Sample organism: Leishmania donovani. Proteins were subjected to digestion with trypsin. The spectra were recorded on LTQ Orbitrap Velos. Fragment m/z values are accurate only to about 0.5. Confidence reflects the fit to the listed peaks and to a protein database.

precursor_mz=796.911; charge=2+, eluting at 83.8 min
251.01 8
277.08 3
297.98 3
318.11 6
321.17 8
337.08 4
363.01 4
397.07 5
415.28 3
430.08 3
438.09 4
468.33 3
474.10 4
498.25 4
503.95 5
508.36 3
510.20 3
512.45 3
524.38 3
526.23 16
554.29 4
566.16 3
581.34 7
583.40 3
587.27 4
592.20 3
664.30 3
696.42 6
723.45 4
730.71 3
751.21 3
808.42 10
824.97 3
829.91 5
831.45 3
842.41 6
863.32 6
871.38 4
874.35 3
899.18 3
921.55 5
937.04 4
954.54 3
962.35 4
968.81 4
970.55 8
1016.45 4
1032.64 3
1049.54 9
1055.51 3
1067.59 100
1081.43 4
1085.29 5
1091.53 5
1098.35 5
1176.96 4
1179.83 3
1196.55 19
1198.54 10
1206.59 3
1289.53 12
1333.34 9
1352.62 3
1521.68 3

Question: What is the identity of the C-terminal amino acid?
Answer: Lysine, symbol K.

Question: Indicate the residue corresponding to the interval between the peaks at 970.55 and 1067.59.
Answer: That is a gap of 97.04, so it matches proline (P) (residue mass 97.05).

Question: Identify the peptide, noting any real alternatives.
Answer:
* VEC[Carbamidomethyl]HPGAFNIAHLK (99%)

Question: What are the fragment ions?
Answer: y4 = 468.33 | a4 = 498.25 | b4 = 526.23 | y5 = 581.34 | b7 = 751.21 | y7 = 842.41 | y9 = 970.55 | y10-H2O = 1049.54 | y10 = 1067.59 | b11 = 1196.55

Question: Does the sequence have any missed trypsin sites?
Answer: Missed cleavages: none.

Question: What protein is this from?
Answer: 40S ribosomal protein S4 (LDBPK_131120, A0A3Q8I8K3), residues 195 to 208 (shared; other genes: 1).